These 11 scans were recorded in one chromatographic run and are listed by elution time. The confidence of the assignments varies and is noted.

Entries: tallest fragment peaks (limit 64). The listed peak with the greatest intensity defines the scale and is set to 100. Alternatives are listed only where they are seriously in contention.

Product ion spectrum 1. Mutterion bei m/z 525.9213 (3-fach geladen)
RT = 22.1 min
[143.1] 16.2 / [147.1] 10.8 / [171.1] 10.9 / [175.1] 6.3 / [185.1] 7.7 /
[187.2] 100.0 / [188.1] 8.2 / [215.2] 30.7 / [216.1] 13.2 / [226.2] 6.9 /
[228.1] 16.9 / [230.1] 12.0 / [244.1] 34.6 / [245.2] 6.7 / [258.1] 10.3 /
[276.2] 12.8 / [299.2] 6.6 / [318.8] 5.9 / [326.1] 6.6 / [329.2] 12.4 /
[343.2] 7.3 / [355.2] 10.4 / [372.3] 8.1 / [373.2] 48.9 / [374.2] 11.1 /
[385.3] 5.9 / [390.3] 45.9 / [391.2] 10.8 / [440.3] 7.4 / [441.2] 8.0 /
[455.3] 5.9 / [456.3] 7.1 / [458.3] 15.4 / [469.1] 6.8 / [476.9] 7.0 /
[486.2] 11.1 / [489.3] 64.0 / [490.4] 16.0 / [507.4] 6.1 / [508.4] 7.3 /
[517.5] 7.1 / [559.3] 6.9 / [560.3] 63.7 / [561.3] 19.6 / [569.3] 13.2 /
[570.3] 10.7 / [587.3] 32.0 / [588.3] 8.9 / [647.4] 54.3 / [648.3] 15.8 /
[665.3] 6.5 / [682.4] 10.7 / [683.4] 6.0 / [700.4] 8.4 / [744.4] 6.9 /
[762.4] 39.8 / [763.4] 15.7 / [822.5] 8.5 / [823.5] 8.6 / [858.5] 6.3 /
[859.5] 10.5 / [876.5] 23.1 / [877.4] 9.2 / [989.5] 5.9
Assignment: TINEQ[Deamidated]LNDSAVNEK
Probability correct: 90%
Also possible: TIN[Deamidated]EQLNDSAVNEK 10%
The site of the modification is ambiguous.
Protein match: Uncharacterized protein (Ccel_0835, B8I8H9)
Assigned peaks, taking the likeliest candidate: 147.1 = y1+ | 187.2 = a2+ | 215.2 = b2+ | 258.1 = y2-H2O+ | 276.2 = y2+ | 329.2 = b3+ | 372.3 = y3-H2O+ | 390.3 = y3+ | 391.2 = y3+ M+1 | 440.3 = b4-H2O+ | 441.2 = b4-NH3+ | 456.3 = b8-H2O++ | 458.3 = b4+ | 489.3 = y4+ | 490.4 = y4+ M+1 | 559.3 = a5+ | 560.3 = y5+ | 561.3 = y5+ M+1 | 569.3 = b5-H2O+ | 587.3 = b5+ | 588.3 = b5+ M+1 | 647.4 = y6+ | 648.3 = y6+ M+1 | 682.4 = b6-H2O+ | 700.4 = b6+ | 744.4 = y7-H2O+ | 762.4 = y7+ | 763.4 = y7+ M+1 | 858.5 = y8-H2O+ | 859.5 = y8-NH3+ | 876.5 = y8+ | 877.4 = y8+ M+1 | 989.5 = y9+

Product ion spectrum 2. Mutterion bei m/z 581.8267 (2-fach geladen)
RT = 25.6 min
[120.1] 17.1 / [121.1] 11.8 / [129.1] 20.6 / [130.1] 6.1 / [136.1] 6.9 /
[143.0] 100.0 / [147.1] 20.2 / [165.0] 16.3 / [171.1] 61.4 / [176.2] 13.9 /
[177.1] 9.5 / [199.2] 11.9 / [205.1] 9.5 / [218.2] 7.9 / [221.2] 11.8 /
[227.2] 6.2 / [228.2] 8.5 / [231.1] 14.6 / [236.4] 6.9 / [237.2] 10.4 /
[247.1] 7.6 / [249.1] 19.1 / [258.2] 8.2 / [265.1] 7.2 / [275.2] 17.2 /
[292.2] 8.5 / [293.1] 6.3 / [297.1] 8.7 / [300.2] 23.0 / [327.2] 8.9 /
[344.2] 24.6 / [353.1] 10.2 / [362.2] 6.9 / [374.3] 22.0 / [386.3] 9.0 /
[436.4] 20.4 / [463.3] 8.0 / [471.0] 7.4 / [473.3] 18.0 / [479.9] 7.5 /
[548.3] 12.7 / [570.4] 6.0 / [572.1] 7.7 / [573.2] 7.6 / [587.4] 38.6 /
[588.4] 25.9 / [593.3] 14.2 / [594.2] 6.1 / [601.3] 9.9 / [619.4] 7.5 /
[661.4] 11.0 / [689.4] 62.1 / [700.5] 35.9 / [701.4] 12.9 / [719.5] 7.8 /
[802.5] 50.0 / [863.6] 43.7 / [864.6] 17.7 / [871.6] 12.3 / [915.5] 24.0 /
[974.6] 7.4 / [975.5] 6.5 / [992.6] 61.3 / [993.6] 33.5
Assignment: AVQ[Deamidated]YINVVQK
Probability correct: 99%
Also possible: n/a
Protein match: Type 3a cellulose-binding domain protein (Ccel_1491, B8I218)
Assigned peaks: 129.1 = y1-H2O+ | 136.1 = Y immonium | 143.0 = a2+ | 147.1 = y1+ | 171.1 = b2+ | 258.2 = y2-NH3+ | 275.2 = y2+ | 300.2 = b3+ | 374.3 = y3+ | 463.3 = b4+ | 473.3 = y4+ | 548.3 = a5+ | 570.4 = y5-NH3+ | 587.4 = y5+ | 700.5 = y6+ | 701.4 = y6+ M+1 | 863.6 = y7+ | 864.6 = y7+ M+1 | 871.6 = b8-NH3+ | 974.6 = y8-H2O+ | 992.6 = y8+ | 993.6 = y8+ M+1

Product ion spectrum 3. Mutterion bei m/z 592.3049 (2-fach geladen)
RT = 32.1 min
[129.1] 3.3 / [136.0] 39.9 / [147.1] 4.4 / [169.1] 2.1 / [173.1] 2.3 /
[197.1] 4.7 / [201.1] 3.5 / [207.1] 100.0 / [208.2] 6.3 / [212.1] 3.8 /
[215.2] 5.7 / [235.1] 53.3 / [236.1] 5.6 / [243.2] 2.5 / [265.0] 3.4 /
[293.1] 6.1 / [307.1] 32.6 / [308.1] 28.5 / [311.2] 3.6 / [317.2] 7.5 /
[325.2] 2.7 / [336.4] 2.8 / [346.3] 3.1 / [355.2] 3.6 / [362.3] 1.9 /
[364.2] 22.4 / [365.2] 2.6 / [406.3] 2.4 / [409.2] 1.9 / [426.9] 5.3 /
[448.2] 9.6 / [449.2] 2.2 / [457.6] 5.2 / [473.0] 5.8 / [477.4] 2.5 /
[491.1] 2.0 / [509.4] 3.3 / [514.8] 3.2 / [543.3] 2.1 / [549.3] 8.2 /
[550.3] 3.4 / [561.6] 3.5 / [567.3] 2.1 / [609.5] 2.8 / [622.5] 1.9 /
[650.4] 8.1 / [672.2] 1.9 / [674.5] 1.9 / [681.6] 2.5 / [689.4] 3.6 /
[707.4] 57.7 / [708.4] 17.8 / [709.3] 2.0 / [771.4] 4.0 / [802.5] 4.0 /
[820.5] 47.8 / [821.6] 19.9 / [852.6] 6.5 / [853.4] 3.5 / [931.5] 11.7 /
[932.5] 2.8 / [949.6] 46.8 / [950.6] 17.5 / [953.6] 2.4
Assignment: AYELGTTMGLK
Probability correct: 99%
Also possible: n/a
Protein match: cellulase (Ccel_1101, B8HZW0); Termini: one end was not made by the enzyme
Assigned peaks: 129.1 = y1-H2O+ | 136.0 = Y immonium | 147.1 = y1+ | 207.1 = a2+ | 235.1 = b2+ | 243.2 = y2-NH3+ | 317.2 = y3+ | 364.2 = b3+ | 365.2 = b3+ M+1 | 448.2 = y4+ | 549.3 = y5+ | 550.3 = y5+ M+1 | 650.4 = y6+ | 689.4 = y7-H2O+ | 707.4 = y7+ | 708.4 = y7+ M+1 | 802.5 = y8-H2O+ | 820.5 = y8+ | 821.6 = y8+ M+1 | 931.5 = y9-H2O+ | 949.6 = y9+ | 950.6 = y9+ M+1

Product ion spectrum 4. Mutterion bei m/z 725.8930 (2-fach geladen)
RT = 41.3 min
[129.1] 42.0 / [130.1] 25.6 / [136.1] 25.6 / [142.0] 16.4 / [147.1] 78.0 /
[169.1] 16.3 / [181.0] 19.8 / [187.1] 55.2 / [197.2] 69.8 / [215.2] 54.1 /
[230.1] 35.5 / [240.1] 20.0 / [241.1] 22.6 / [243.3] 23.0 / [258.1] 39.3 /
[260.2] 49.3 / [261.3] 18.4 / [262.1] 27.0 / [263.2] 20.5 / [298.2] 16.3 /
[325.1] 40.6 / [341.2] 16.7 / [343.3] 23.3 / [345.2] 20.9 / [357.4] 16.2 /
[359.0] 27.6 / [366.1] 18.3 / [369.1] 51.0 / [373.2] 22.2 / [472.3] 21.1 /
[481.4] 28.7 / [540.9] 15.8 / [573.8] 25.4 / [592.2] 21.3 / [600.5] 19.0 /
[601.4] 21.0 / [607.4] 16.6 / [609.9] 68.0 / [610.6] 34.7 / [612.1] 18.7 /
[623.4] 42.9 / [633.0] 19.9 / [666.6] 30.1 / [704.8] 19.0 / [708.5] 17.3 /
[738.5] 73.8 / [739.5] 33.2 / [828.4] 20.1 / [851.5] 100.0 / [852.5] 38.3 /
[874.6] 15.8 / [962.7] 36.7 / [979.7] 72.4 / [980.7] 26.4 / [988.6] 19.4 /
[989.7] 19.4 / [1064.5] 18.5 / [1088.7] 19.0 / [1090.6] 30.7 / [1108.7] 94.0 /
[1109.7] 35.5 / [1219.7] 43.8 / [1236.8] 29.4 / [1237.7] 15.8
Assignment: LTQEQLDSYILK
Probability correct: 99%
Also possible: n/a
Protein match: Peptidase M16 domain protein (Ccel_2447, B8I611); Termini: one end was not made by the enzyme
Assigned peaks: 129.1 = y1-H2O+ | 136.1 = Y immonium | 147.1 = y1+ | 187.1 = a2+ | 197.2 = b2-H2O+ | 215.2 = b2+ | 243.3 = y2-NH3+ | 260.2 = y2+ | 343.3 = b3+ | 373.2 = y3+ | 472.3 = b4+ | 623.4 = y5+ | 738.5 = y6+ | 739.5 = y6+ M+1 | 828.4 = b7+ | 851.5 = y7+ | 852.5 = y7+ M+1 | 979.7 = y8+ | 980.7 = y8+ M+1 | 1108.7 = y9+ | 1109.7 = y9+ M+1 | 1236.8 = y10+ | 1237.7 = y10+ M+1

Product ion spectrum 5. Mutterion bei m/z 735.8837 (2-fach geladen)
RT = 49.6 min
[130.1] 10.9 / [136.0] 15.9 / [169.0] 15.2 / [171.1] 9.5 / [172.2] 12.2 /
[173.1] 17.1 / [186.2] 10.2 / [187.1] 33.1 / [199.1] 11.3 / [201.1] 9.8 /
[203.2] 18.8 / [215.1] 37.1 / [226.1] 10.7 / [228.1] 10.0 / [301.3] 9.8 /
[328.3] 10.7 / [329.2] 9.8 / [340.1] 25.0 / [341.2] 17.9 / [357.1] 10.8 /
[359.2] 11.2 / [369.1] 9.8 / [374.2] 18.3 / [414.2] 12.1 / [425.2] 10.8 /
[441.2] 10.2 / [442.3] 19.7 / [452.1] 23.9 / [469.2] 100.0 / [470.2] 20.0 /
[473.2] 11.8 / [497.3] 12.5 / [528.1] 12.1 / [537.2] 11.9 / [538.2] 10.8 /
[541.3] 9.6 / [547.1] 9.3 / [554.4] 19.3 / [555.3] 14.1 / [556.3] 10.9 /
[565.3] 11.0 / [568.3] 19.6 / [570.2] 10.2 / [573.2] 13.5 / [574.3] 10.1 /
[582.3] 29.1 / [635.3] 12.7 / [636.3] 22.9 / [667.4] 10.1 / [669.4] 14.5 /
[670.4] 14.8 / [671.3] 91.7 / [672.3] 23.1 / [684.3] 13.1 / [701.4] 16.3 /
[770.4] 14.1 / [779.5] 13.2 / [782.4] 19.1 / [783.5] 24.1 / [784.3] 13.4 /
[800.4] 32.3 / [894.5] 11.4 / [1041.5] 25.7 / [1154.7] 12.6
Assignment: TLLNMQVPAGNELA
Probability correct: 99%
Also possible: n/a
Protein match: Glucanase (Ccel_0732, B8I7V4); Termini: one end was not made by the enzyme
Assigned peaks: 187.1 = a2+ | 203.2 = y2+ | 215.1 = b2+ | 328.3 = b3+ | 414.2 = a4+ | 425.2 = b4-NH3+ | 442.3 = b4+ | 573.2 = b5+ | 574.3 = y6+ | 671.3 = y7+ | 672.3 = y7+ M+1 | 684.3 = b6-NH3+ | 701.4 = b6+ | 770.4 = y8+ | 782.4 = b7-H2O+ | 783.5 = b7-NH3+ | 784.3 = b7-NH3+ M+1 | 800.4 = b7+

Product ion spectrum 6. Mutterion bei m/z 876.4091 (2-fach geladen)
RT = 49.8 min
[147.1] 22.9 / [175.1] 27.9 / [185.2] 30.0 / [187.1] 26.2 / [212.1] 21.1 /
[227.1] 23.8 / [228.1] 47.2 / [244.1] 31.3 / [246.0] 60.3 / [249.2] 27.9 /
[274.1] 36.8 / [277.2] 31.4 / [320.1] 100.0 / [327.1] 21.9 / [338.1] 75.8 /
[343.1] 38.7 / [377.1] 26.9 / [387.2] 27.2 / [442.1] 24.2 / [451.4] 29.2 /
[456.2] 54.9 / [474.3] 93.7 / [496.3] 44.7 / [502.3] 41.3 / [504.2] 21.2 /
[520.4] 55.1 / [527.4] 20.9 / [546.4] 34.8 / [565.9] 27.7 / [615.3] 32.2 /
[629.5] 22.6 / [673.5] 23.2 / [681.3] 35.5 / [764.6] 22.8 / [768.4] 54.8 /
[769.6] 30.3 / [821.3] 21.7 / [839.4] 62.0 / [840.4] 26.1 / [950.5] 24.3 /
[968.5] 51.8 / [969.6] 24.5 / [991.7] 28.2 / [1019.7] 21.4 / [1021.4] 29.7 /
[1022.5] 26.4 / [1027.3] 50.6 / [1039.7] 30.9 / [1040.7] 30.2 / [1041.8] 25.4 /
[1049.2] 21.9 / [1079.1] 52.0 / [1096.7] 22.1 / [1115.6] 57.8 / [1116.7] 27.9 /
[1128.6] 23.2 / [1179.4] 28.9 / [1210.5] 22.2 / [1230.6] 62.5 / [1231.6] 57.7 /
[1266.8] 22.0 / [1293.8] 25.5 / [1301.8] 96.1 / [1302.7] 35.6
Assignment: SSYLADFEASANTFTK
Probability correct: 99%
Also possible: n/a
Protein match: cellulase (Ccel_0755, B8I7X6); Termini: one end was not made by the enzyme
Assigned peaks: 147.1 = a2+ or y1+ | 175.1 = b2+ | 320.1 = b3-H2O+ | 338.1 = b3+ | 451.4 = b4+ | 496.3 = y4+ | 504.2 = b5-H2O+ | 681.3 = y6+ | 768.4 = y7+ | 769.6 = y7+ M+1 | 839.4 = y8+ | 840.4 = y8+ M+1 | 950.5 = y9-H2O+ | 968.5 = y9+ | 969.6 = y9+ M+1 | 1115.6 = y10+ | 1116.7 = y10+ M+1 | 1230.6 = y11+ | 1231.6 = y11+ M+1 | 1301.8 = y12+ | 1302.7 = y12+ M+1

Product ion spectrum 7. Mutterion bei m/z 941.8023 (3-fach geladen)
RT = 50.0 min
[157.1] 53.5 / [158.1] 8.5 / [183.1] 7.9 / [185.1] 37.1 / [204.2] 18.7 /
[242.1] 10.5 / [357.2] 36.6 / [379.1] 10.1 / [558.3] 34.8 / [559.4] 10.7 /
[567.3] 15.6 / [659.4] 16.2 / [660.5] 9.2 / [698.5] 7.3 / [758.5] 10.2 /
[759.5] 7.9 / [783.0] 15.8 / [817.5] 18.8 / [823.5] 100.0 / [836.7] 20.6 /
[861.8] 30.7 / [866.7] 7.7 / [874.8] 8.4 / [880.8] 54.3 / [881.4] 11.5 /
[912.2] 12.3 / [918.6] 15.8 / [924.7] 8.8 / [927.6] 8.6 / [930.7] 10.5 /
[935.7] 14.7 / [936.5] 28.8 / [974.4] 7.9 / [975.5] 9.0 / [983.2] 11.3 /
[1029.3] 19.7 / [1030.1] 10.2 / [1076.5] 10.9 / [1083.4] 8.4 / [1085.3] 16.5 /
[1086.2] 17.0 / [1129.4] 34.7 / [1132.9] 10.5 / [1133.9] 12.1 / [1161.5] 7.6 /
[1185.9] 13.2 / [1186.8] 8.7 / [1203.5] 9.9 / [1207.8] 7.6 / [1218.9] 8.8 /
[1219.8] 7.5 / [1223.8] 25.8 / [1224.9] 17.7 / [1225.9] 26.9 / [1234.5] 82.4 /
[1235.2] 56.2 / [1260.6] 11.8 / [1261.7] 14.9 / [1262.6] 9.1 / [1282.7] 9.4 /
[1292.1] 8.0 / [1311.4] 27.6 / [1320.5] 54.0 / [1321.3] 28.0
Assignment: no peptide assigned

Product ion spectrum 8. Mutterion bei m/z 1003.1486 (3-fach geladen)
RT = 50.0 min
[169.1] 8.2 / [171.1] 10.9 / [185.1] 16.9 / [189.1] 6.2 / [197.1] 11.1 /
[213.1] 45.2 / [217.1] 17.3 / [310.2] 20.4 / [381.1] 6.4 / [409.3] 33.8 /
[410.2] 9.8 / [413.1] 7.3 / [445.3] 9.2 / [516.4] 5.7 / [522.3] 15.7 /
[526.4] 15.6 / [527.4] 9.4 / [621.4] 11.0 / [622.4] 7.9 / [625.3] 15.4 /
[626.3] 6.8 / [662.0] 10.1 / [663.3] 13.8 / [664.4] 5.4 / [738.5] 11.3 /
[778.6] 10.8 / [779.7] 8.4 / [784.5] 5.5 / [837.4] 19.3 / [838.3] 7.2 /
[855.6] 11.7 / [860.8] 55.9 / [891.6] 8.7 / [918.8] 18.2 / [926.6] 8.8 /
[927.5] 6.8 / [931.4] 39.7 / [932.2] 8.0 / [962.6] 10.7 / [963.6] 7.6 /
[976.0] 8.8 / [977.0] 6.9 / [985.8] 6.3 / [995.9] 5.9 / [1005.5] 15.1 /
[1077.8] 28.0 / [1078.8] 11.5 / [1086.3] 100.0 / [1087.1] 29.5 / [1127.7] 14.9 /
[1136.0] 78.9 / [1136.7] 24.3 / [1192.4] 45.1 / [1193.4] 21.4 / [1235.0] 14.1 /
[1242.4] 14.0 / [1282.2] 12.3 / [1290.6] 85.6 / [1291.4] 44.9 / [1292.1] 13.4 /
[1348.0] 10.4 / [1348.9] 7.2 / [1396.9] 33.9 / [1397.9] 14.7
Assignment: TDPDPVIVYGD[Dehydrated]YNNDGNVDALDFAGLKK
Probability correct: 40%
Also possible: TDPDPVIVYGDYNND[Dehydrated]GNVDALDFAGLKK 40%
The site of the modification is ambiguous.
Assigned peaks, taking the likeliest candidate: 189.1 = a2+ | 217.1 = b2+ | 445.3 = y4+ | 516.4 = y5+ | 526.4 = b5+ or y15+++ | 625.3 = b6+ | 626.3 = b6+ M+1 | 663.3 = y6+ | 664.4 = y6+ M+1 | 738.5 = b7+ | 778.6 = y7+ | 837.4 = b8+ | 838.3 = b8+ M+1 | 860.8 = y24+++ | 891.6 = y8+ | 931.4 = y26+++ | 962.6 = y9+ | 963.6 = y9+ M+1 | 976.0 = y18++ | 1086.3 = y20++ | 1136.0 = y21++ | 1136.7 = b11-H2O+ | 1192.4 = y22++ | 1282.2 = b24++ | 1290.6 = y12+ or y24++ | 1348.0 = y25++ or y13+

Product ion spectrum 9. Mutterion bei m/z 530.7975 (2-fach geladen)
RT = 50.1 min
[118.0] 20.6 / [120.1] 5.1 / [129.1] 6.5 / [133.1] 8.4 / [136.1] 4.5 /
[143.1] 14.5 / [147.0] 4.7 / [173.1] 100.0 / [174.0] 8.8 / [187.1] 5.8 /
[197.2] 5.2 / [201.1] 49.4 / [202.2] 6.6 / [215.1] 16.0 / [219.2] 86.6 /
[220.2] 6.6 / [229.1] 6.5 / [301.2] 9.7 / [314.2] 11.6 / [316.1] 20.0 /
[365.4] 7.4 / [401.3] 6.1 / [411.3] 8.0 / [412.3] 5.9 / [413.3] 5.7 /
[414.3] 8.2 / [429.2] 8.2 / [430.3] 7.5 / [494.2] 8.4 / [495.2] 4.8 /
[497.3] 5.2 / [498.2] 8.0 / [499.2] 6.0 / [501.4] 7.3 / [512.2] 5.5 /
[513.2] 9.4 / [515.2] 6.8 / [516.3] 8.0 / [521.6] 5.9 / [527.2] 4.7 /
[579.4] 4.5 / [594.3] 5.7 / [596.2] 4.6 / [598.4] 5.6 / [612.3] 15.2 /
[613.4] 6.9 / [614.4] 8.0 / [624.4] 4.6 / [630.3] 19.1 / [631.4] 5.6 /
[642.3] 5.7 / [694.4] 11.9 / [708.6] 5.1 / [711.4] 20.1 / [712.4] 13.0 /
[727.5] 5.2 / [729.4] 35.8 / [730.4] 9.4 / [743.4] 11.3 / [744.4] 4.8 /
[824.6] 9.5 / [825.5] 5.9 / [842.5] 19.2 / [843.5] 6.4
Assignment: TVDISNVLTV
Probability correct: 99%
Also possible: n/a
Protein match: Efflux transporter, RND family, MFP subunit (Ccel_0468, B8I6F8); Termini: one end was not made by the enzyme
Assigned peaks: 118.0 = y1+ | 173.1 = a2+ | 201.1 = b2+ | 219.2 = y2+ | 314.2 = y3-H2O+ | 316.1 = b3+ | 401.3 = a4+ | 411.3 = b4-H2O+ | 414.3 = y4-NH3+ | 429.2 = b4+ | 498.2 = b5-H2O+ | 516.3 = b5+ | 612.3 = b6-H2O+ | 614.4 = y6-H2O+ | 630.3 = b6+ | 631.4 = b6+ M+1 | 711.4 = b7-H2O+ | 727.5 = y7-H2O+ | 729.4 = b7+ | 730.4 = b7+ M+1 | 842.5 = b8+

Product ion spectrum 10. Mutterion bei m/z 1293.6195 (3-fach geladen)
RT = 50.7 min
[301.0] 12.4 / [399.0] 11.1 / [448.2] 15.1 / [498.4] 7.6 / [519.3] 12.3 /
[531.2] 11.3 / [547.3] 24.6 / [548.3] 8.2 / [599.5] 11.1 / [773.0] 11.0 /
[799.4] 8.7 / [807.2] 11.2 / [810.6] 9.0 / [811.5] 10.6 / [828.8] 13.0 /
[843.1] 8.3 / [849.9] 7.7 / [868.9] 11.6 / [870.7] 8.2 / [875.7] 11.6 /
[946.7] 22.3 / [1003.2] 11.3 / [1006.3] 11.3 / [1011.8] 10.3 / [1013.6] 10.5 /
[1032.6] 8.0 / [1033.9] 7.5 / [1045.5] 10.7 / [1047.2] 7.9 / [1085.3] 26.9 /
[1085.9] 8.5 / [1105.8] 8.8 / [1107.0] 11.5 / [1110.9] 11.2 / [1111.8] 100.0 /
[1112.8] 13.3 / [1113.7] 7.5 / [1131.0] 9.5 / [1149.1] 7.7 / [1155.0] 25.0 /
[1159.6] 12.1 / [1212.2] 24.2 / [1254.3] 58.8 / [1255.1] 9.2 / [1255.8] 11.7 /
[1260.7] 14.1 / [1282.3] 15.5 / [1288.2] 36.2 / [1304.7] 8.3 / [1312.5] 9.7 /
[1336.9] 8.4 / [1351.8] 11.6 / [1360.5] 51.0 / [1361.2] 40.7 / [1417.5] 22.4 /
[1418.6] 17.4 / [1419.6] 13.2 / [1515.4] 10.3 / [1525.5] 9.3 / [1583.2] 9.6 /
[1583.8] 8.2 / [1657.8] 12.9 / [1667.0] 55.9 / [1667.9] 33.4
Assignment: VFGNEPAGGSENPDPEILYGDVNSDKNVDALDFAALK as its M+1 isotope
Probability correct: 80%
Also possible: VFGNEPAGGSENPDPEILYGDVN[Deamidated]SDKNVDALDFAALK 5%
The 1 Da shift has two readings: isotope or deamidation.
Protein match: Endoglucanase G (celCCG, P37700)
Assigned peaks, taking the likeliest candidate: 519.3 = a5+ | 547.3 = b5+ | 548.3 = b5+ M+1 | 946.7 = y18++ | 1013.6 = b20-H2O++ | 1045.5 = b11+ | 1159.6 = b12+ | 1254.3 = y23++ | 1304.7 = y12+ | 1351.8 = b26++ | 1360.5 = y25++ | 1417.5 = y26++ | 1525.5 = y28++

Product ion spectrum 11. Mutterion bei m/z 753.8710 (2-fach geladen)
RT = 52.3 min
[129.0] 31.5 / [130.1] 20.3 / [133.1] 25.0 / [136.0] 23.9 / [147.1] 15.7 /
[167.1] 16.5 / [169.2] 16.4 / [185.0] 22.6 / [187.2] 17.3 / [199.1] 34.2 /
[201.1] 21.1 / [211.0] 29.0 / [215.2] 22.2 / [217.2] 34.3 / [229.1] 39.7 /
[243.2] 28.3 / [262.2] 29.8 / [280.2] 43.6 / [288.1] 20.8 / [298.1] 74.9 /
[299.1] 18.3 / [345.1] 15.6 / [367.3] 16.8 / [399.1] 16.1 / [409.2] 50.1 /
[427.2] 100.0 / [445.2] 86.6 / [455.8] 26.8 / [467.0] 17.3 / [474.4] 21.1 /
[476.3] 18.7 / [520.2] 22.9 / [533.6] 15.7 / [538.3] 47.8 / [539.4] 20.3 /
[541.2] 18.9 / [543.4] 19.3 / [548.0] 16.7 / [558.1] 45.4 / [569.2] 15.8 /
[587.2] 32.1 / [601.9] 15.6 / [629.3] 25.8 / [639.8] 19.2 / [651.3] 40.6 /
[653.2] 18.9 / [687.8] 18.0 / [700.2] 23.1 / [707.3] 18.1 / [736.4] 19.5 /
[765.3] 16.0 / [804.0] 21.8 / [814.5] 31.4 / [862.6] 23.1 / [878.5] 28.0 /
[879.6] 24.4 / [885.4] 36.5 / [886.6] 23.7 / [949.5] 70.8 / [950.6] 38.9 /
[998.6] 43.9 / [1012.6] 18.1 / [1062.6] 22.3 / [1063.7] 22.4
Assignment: [Formyl]-ISSELANILEM[Oxidation]DK
Probability correct: 90%
Also possible: n/a
Protein match: Penicillin-binding protein transpeptidase (Ccel_0478, B8I6G8)
Assigned peaks: 129.0 = y1-H2O+ | 147.1 = y1+ | 201.1 = a2+ | 211.0 = b2-H2O+ | 229.1 = b2+ | 262.2 = y2+ | 288.1 = a3+ | 298.1 = b3-H2O+ | 409.2 = y3+ | 427.2 = b4-H2O+ | 445.2 = b4+ | 520.2 = y4-H2O+ | 538.3 = y4+ | 539.4 = y4+ M+1 | 558.1 = b5+ | 629.3 = b6+ | 639.8 = y11++ | 651.3 = y5+ | 878.5 = y7+ | 949.5 = y8+ | 950.6 = y8+ M+1 | 1062.6 = y9+

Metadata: Cell pellets lysed in SDS/DTT buffer at 60 °C, TCA/acetone precipitation, filter-aided sample preparation with Trypsin/LysC digestion; 2D-LC-MS/MS, label-free, on an Orbitrap instrument. Sample details: organism: Ruminiclostridium cellulolyticum + Desulfovibrio vulgaris + Methanospirillum hungatei + Methanosaeta concilii; strain: H10 + Hildenborough + JF-1 + GP6; material: cells (quad-culture cell pellet); medium: modified VM medium with 10 g/L cellulose. The proteins had been digested by trypsin. How were the spectra acquired? On LTQ Orbitrap Elite, using HCD. The fragment scans are low resolution (about ±0.5 m/z).